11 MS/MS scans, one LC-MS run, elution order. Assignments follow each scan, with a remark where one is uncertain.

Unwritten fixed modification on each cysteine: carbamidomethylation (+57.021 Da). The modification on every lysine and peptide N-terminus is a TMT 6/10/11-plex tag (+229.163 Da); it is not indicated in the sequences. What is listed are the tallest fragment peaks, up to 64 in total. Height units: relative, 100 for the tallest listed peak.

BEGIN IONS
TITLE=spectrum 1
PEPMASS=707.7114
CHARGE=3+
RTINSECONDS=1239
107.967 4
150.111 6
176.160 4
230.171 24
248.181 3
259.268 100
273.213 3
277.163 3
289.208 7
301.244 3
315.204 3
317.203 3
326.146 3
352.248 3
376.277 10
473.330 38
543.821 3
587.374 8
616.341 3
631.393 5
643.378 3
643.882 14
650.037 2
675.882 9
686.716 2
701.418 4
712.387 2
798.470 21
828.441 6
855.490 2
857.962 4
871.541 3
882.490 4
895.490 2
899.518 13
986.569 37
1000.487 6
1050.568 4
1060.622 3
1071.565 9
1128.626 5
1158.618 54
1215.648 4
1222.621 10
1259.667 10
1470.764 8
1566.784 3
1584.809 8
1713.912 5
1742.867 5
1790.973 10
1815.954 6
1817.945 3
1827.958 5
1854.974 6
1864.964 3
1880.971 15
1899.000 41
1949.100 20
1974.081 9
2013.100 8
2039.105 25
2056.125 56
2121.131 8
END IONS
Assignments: b7-CH4SO+ (1158.618), y2+ (473.330), b5-CH4SO+ (986.569), intact tag (230.171), y5+ (798.470), y6+ (899.518), b8-CH4SO+ (1259.667), b7+ (1222.621), y1+ (376.277), y8+ (1071.565), b10-CH4SO+ (1470.764), p+ (2121.131), b11-CH4SO+ (1584.809), y3+ (587.374), a1+ (289.208), y6-NH3+ (882.490), y4+ (701.418), b5+ (1050.568), b1+ (317.203), b4-CH4SO+ (871.541)
Peptide call: SM[Oxidation]KNN[Deamidated]GDTPNNPK
Probability correct: 90%
Could also be: SM[Oxidation]KN[Deamidated]NGDTPNNPK 5%
The doubt is over which residue is modified.
Formula: C80[13C]12H152N21[15N]3O30S; Monoisotopic mass: 2120.1141 Da; Species: Bacillus subtilis; Observed mass: 2120.112 Da

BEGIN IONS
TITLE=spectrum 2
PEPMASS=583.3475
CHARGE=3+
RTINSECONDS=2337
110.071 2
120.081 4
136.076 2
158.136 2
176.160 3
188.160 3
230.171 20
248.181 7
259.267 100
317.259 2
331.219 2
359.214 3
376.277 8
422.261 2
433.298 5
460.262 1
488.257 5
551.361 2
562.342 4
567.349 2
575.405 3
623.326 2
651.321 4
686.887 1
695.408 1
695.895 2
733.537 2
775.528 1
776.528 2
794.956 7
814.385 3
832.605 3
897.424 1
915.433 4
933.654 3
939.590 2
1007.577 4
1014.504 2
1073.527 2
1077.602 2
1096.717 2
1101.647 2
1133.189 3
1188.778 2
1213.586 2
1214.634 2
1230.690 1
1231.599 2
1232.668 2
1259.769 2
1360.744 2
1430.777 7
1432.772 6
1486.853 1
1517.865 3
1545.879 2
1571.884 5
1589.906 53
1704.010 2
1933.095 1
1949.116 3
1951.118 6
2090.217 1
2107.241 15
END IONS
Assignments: intact tag (230.171), y1+ (376.277), b2+ (488.257), b3+ (651.321), b5+ (915.433), y4+ (933.654), b1+ (359.214), b4+ (814.385), y3+ (832.605), y5+ (1096.717), immonium Y (136.076), a3+ (623.326), a1+ (331.219), b6+ (1014.504), y2+ (733.537), a2+ (460.262), b5-H2O+ (897.424)
Peptide call: EEYYTVKK at M+1
Probability correct: 90%
Formula: C73[13C]12H134N13[15N]3O22; Monoisotopic mass: 1746.0172 Da; Species: Bacillus subtilis; Observed mass: 1747.021 Da (M+1 peak)

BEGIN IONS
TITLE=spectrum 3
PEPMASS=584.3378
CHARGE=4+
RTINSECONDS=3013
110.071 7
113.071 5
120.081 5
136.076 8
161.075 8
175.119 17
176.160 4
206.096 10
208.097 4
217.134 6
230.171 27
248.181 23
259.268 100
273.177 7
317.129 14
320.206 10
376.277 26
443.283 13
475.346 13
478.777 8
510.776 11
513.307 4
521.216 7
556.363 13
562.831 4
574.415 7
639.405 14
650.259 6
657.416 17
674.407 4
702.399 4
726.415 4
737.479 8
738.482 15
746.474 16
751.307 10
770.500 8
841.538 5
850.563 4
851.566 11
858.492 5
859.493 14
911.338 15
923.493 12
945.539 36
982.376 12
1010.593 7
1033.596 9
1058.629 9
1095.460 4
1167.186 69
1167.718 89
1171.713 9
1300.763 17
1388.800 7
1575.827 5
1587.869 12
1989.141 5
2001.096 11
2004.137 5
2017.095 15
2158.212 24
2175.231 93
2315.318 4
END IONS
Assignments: b4+ (945.539), intact tag (230.171), b7+ (1300.763), y1+ (175.119), y4+ (746.474), b10+ (1587.869), y7+ (1033.596), b6+ (1171.713), b5+ (1058.629), y10+ (1388.800), y13+ (1989.141)
Peptide call: DKQDILETADVKDR at M+1
Probability correct: 80%
Could also be: other 20%
Observed mass: 2333.322 Da (M+1 peak)

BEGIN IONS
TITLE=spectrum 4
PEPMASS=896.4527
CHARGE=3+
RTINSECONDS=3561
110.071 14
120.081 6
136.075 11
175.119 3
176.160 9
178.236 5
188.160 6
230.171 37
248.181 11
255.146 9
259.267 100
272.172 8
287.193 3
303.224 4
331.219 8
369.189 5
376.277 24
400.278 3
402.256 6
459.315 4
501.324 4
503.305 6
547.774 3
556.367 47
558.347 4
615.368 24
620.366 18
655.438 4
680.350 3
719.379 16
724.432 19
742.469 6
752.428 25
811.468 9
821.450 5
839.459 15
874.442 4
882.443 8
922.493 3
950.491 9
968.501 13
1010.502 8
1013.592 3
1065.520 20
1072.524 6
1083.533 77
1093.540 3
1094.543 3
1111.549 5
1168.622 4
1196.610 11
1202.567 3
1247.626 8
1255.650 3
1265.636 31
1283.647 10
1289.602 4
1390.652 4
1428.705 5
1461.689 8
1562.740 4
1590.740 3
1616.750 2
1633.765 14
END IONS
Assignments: b9+ (1083.533), y3-CH4SO+ (556.367), intact tag (230.171), b11-H2O+ (1265.636), b6+ (752.428), b5+ (615.368), y1+ (376.277), b9-H2O+ (1065.520), a6+ (724.432), y3+ (620.366), b7+ (839.459), immonium H (110.071), b8+ (968.501), immonium Y (136.075), b10+ (1196.610), b11+ (1283.647), a7+ (811.468), b8-H2O+ (950.491), y5-CH4SO+ (742.469), b7-H2O+ (821.450), b12-H2O+ (1428.705), y4-CH4SO+ (655.438), y2-CH4SO+ (459.315), b3+ (501.324), a10+ (1168.622), b4+ (558.347), b1+ (287.193), a11+ (1255.650), y8-CH4SO+ (1013.592), b2+ (400.278)
Peptide call: GLTGGHSEDLSYYGDVSVPM[Oxidation]K at M+1
Probability correct: 99%
Formula: C112[13C]8H186N26[15N]2O39S; Monoisotopic mass: 2685.3362 Da; Species: Bacillus subtilis; Observed mass: 2686.336 Da (M+1 peak)

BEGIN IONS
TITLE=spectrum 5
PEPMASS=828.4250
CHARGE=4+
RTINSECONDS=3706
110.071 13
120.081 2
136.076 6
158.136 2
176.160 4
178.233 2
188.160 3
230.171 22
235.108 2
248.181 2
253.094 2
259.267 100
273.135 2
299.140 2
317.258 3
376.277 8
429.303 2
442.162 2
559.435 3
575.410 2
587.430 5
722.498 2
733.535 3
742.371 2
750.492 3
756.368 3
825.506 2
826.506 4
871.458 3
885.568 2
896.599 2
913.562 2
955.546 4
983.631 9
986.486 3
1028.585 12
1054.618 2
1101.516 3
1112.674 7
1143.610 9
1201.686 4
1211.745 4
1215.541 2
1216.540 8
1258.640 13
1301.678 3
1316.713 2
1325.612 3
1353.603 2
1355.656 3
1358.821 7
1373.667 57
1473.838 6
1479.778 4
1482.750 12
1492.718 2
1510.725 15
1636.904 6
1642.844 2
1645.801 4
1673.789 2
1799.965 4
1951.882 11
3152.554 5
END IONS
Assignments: b7+ (1373.667), intact tag (230.171), b8+ (1510.725), immonium H (110.071), b6+ (1258.640), b4+ (1028.585), b11+ (1951.882), b5+ (1143.610), y4+ (983.631), y1+ (376.277), y5+ (1112.674), y7+ (1358.821), immonium Y (136.076), y9+ (1636.904), y8+ (1473.838), b1+ (587.430), y10+ (1799.965), y6+ (1211.745), a9+ (1645.801), b7-H2O+ (1355.656), b2+ (750.492), a1+ (559.435), y2+ (733.535), DH internal (253.094), a3+ (885.568), YYD internal (442.162), immonium F (120.081), b8-H2O+ (1492.718), b9+ (1673.789), b3+ (913.562), a2+ (722.498), y3+ (896.599)
Peptide call: KYYDDDDHYYDFVESYKK at M+1
Probability correct: 99%
Formula: C143[13C]16H225N27[15N]4O45; Monoisotopic mass: 3308.6689 Da; Species: Bacillus subtilis; Observed mass: 3309.671 Da (M+1 peak)

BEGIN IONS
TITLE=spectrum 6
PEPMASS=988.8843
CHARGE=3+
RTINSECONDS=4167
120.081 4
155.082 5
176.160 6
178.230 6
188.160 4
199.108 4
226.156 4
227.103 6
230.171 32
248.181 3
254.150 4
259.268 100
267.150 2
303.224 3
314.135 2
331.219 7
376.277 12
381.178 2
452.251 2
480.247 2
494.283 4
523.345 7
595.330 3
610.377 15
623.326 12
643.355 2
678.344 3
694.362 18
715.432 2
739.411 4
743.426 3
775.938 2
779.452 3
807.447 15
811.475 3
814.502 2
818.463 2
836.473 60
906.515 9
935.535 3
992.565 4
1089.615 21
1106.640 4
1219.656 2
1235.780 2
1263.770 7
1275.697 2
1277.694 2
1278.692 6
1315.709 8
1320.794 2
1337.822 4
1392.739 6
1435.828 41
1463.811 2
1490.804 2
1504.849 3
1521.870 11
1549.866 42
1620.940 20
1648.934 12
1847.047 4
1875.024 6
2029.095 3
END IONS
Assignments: y5+ (836.473), b10+ (1549.866), b9+ (1435.828), intact tag (230.171), y8+ (1089.615), a11+ (1620.940), b4+ (694.362), y3+ (610.377), b5+ (807.447), y1+ (376.277), b11+ (1648.934), b3+ (623.326), a10+ (1521.870), b6+ (906.515), y10+ (1315.709), b1+ (331.219), b7+ (1263.770), y2+ (523.345), b13+ (1875.024), PE internal (227.103), PG internal (155.082), y7+ (992.565), a13+ (1847.047), b2+ (494.283), PE-CO internal (199.108), PGV internal (254.150), immonium F (120.081), a3+ (595.330), a5+ (779.452), b15+ (2029.095), y6+ (935.535), a1+ (303.224), PEPGV internal (480.247), y5-H2O+ (818.463), a7+ (1235.780), b8+ (1320.794), PES internal (314.135), PEPG internal (381.178)
Peptide call: TYEAIVKGDNVPEPGVPESFK at M+1
Probability correct: 99%
Formula: C127[13C]12H218N27[15N]3O40; Monoisotopic mass: 2962.6260 Da; Species: Bacillus subtilis; Observed mass: 2963.631 Da (M+1 peak)

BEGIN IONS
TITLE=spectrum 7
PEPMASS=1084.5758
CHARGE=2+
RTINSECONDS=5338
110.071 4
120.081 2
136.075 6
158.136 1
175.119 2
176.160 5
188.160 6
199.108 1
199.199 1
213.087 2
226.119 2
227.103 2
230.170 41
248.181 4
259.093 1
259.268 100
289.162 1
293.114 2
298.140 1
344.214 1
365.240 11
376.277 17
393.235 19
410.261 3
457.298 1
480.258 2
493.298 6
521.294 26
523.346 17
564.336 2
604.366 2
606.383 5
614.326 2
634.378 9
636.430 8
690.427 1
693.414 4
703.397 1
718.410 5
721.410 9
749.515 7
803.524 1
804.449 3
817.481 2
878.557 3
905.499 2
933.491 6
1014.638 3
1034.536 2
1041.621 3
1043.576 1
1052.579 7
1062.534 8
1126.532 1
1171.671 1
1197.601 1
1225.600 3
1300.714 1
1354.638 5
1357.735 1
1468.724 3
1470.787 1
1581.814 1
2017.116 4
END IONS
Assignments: intact tag (230.170), b2+ (521.294), b1+ (393.235), y1+ (376.277), y2+ (523.346), a1+ (365.240), b4+ (721.410), b3+ (634.378), b7-CH4SO+ (1062.534), y3+ (636.430), y4+ (749.515), a2+ (493.298), immonium Y (136.075), b6-CH4SO+ (933.491), a3+ (606.383), b9-CH4SO+ (1354.638), a4+ (693.414), y5+ (878.557), y6+ (1041.621), b5-CH4SO+ (804.449), b8-CH4SO+ (1225.600), immonium F (120.081), b4-H2O+ (703.397), b7+ (1126.532)
Peptide call: YQLSM[Oxidation]EEYELLFK at M+1
Probability correct: 99%
Formula: C95[13C]8H157N17[15N]2O29S; Monoisotopic mass: 2166.1324 Da; Species: Bacillus subtilis; Observed mass: 2167.137 Da (M+1 peak)

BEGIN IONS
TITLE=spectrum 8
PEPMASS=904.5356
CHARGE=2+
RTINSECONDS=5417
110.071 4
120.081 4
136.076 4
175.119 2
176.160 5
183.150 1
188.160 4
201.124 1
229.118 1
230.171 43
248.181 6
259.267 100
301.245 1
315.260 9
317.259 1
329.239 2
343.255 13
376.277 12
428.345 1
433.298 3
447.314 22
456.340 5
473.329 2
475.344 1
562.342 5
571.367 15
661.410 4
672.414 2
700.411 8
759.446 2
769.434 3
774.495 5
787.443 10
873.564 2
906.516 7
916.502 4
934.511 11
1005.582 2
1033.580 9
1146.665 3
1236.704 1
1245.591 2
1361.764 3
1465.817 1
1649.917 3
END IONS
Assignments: intact tag (230.171), y2+ (447.314), b3+ (571.367), b1+ (343.255), y1+ (376.277), b6+ (934.511), b5+ (787.443), b7+ (1033.580), a1+ (315.260), b4+ (700.411), a6+ (906.516), y3+ (562.342), y5+ (774.495), b2+ (456.340), y4+ (661.410), immonium F (120.081), b6-H2O+ (916.502), b8+ (1146.665), b5-H2O+ (769.434), a4+ (672.414), a5+ (759.446), a7+ (1005.582), y6+ (873.564), y9+ (1236.704), LD-CO internal (201.124), a2+ (428.345), LD internal (229.118)
Peptide call: LLDESFVIVDAK at M+1
Probability correct: 99%
Formula: C78[13C]8H141N15[15N]2O24; Monoisotopic mass: 1806.0544 Da; Species: Bacillus subtilis; Observed mass: 1807.057 Da (M+1 peak)

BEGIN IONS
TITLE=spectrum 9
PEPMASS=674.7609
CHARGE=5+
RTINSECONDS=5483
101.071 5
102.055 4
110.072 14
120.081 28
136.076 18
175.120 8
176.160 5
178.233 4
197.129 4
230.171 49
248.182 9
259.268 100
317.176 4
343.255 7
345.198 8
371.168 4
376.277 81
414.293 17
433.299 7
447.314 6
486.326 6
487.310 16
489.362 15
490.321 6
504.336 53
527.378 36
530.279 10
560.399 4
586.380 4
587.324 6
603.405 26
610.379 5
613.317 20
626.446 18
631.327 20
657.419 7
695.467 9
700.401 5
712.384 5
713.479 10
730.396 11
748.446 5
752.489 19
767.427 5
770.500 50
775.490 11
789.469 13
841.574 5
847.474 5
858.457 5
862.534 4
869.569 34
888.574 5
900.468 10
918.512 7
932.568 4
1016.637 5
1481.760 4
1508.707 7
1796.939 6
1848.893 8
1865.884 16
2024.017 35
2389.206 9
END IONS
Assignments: y1+ (376.277), intact tag (230.171), y3+ (603.405), b4-H2O+ (613.317), b4+ (631.327), immonium Y (136.076), y2+ (489.362), b5+ (730.396), y5+ (775.490), b3+ (530.279), b1+ (345.198), y4-NH3+ (657.419), y6+ (888.574), immonium Q (101.071), b6+ (858.457), b5-H2O+ (712.384), y3-NH3+ (586.380)
Peptide call: N[Deamidated]GQTVQAGTTIAQTIDM[Oxidation]DNLYITANIK
Probability correct: 90%
Formula: C139[13C]8H243N35[15N]2O50S; Monoisotopic mass: 3368.7539 Da; Species: Bacillus subtilis; Observed mass: 3368.768 Da

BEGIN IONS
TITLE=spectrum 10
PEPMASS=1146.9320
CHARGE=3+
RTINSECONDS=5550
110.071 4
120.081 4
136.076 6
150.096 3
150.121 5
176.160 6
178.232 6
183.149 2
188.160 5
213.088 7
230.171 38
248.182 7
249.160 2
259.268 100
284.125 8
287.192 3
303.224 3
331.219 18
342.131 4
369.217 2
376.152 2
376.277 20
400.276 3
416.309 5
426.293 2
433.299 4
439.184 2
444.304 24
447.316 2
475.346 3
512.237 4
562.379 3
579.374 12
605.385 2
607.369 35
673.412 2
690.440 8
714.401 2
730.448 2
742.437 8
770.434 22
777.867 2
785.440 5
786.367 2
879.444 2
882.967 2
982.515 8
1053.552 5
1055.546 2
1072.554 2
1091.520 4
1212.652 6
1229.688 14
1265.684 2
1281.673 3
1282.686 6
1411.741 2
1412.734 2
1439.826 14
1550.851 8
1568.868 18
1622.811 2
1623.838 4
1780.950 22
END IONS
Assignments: intact tag (230.171), b3+ (607.369), b2+ (444.304), y14+ (1780.950), b4+ (770.434), y1+ (376.277), b1+ (331.219), y12+ (1568.868), y11+ (1439.826), y9+ (1229.688), a3+ (579.374), a4+ (742.437), b6+ (982.515), y12-H2O+ (1550.851), PDA internal (284.125), y4+ (690.440), PD internal (213.088), immonium Y (136.076), b9+ isotope (1282.686), y9-NH3+ (1212.652), b7+ (1053.552), a2+ (416.309), immonium F (120.081), PDE internal (342.131), PDAID internal (512.237), a1+ (303.224), b9+ (1281.673), y2+ (475.346), y3+ (562.379), b2-H2O+ (426.293), YPD internal (376.152), PDEP internal (439.184), y4-NH3+ (673.412)
Peptide call: TLYYPDAIDFLDPDEPIPGRNDQSVK at M+2
Probability correct: 99%
Formula: C150[13C]8H240N34[15N]2O49; Monoisotopic mass: 3435.7604 Da; Species: Bacillus subtilis; Observed mass: 3437.774 Da (M+2 peak)

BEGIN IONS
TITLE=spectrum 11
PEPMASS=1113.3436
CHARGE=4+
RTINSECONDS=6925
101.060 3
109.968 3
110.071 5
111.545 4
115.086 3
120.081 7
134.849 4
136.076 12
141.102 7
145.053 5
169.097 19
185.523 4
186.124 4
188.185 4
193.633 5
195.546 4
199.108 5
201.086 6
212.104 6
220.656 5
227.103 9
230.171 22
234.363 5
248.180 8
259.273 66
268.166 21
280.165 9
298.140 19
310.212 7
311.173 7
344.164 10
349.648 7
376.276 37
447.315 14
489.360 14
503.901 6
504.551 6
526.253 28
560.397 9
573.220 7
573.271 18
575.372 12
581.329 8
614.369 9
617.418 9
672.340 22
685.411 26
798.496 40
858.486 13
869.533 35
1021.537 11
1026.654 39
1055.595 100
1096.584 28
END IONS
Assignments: b9+ (1055.595), b6+ (798.496), y1+ (376.276), b7+ (869.533), PAEID internal (526.253), y8+ (1096.584), b5+ (685.411), intact tag (230.171), GIP internal (268.166), EPA internal (298.140), PA internal (169.097), y2+ (447.315), y6-H2O+ (858.486), immonium Y (136.076), y3+ (575.372), y7-H2O+ (1021.537), b4+ (614.369), EP internal (227.103), immonium F (120.081), PA-CO internal (141.102), AE internal (201.086), EP-CO internal (199.108)
Peptide call: IAAEAIAGEPAEIDYLGIPAVVFSEPELASVGYTEAQAK at M+2
Probability correct: 60%
Could also be: other 40%
Observed mass: 4449.345 Da (M+2 peak)

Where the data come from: The sample under study is from Bacillus subtilis PY79. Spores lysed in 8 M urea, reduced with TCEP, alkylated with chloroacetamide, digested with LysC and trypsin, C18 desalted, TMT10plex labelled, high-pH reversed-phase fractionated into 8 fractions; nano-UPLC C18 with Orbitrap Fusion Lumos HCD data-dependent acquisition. Recorded for this sample: strain: PY79; material: mature spores; extract: high pH reversed-phase peptide fraction; fraction: 4. The sample was digested using trypsin.